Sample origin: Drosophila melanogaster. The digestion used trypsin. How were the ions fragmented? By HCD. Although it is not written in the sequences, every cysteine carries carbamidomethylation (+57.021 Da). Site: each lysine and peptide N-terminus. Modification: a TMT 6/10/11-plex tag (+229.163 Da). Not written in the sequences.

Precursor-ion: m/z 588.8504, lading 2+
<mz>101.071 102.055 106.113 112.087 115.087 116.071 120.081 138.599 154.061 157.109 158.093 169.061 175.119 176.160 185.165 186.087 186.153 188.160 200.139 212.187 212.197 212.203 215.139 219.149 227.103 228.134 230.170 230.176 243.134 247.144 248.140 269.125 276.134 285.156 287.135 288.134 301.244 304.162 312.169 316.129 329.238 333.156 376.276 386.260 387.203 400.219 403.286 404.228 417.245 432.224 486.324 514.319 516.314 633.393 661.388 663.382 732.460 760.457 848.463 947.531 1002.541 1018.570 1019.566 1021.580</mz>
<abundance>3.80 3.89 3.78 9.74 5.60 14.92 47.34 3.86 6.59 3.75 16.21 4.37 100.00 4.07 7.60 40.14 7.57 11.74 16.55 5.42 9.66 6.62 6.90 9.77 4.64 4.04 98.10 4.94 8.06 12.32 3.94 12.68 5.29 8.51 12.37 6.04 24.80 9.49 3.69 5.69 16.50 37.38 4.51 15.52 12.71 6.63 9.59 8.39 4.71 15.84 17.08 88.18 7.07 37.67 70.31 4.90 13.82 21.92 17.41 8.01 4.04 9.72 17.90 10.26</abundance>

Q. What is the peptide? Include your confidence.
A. VGQFVIER (confidence 99%)

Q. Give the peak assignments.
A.
| m/z | ion |
|---|---|
| 175.119 | y1 |
| 304.162 | y2 |
| 417.245 | y3 |
| 516.314 | y4 |
| 663.382 | y5 |
| 848.463 | y7 |
| 329.238 | b1 |
| 386.260 | b2 |
| 514.319 | b3 |
| 661.388 | b4 |
| 760.457 | b5 |
| 157.109 | y1-H2O |
| 158.093 | y1-NH3 |
| 287.135 | y2-NH3 |
| 400.219 | y3-NH3 |
| 301.244 | a1 |
| 486.324 | a3 |
| 633.393 | a4 |
| 732.460 | a5 |
| 186.087 | internal-GQ |
| 215.139 | internal-IE-CO |
| 219.149 | internal-FV-CO |
| 243.134 | internal-IE |
| 247.144 | internal-FV |
| 248.140 | internal-QF-CO |
| 276.134 | internal-QF |
| 333.156 | internal-GQF |
| 432.224 | internal-GQFV |
| 101.071 | imm Q |
| 102.055 | imm E |
| 112.087 | imm R-NH3 |
| 120.081 | imm F |
| 230.170 | tag ion |

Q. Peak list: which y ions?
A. y1, y2, y3, y4, y5 and y7.

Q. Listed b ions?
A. b1, b2, b3, b4 and b5.

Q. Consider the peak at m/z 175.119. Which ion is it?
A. m/z 175.119, ion y1, the last residue (R), charge 1+.

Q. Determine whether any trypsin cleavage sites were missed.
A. Zero.